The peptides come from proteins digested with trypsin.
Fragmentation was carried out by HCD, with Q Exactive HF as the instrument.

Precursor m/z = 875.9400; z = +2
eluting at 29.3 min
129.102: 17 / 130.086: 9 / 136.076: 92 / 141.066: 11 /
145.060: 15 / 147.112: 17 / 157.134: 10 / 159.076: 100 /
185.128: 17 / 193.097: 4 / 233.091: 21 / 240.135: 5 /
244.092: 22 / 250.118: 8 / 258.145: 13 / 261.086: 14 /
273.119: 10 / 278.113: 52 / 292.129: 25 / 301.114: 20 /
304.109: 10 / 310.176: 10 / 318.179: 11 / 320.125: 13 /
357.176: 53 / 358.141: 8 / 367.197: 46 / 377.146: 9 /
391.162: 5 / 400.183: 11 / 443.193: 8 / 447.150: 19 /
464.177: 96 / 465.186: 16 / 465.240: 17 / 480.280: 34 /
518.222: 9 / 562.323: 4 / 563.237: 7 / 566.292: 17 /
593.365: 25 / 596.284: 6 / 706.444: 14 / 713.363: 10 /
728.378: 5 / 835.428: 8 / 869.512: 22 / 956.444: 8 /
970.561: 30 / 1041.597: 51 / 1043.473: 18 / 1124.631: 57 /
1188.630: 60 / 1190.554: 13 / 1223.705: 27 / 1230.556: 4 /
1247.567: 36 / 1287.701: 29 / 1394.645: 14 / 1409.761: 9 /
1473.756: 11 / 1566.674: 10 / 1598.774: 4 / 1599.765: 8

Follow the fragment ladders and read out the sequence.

A precursor at m/z 875.9400 with charge 2+ means a neutral mass of 1749.865 Da.

Take water plus a proton (19.018) as the start and read the y series from the C-terminus:
y1 147.112: +128.094 = K
y2 310.176: +163.064 = Y
y3 367.197: +57.021 = G
y4 480.280: +113.083 = L/I
y5 593.365: +113.085 = L/I
y6 706.444: +113.079 = L/I
y7 869.512: +163.068 = Y
y8 970.561: +101.049 = T
y9 1041.597: +71.036 = A
y10 1188.630: +147.033 = M(+15.99)
y11 1287.701: +99.071 = V
y12 1473.756: +186.055 = E(+57.02)
Subtracting the last y ion from MH+: 277.12 = a gap (could be N + Y, in either order)

b series read N-terminus first; origin at a proton (1.007):
b2 278.113: +277.106 = a gap (could be N + Y, in either order)
b3 464.177: +186.064 = E(+57.02)

Reading, N- to C-terminus: [gap 277.106]E(cam)VM(ox)ATYLLLGYK (unresolved stretches are given as masses). I and L are not distinguished.

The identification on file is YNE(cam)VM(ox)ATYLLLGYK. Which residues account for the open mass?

YN weighs 277.106, for the gap of 277.106.
Total: 1749.865 Da calculated, 1749.865 Da from the precursor.

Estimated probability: 0.90
Ion assignments:
- y1-H2O, 129.102
- y1-NH3, 130.086
- imm(Y), 136.076
- y1, 147.112
- a2, 250.118
- b2-NH3, 261.086
- int NE(cam)-CO, 273.119
- b2, 278.113
- int NE(cam), 301.114
- y2, 310.176
- int M(ox)AT, 320.125
- y3, 367.197
- int NE(cam)V, 400.183
- b3-NH3, 447.150
- b3, 464.177
- y4, 480.280
- y5, 593.365
- y6, 706.444
- y12-H2O++, 728.378
- y7, 869.512
- y8, 970.561
- y9, 1041.597
- y10-CH4SO, 1124.631
- y10, 1188.630
- y11-CH4SO, 1223.705
- y11, 1287.701
- y12-CH4SO, 1409.761
- y12, 1473.756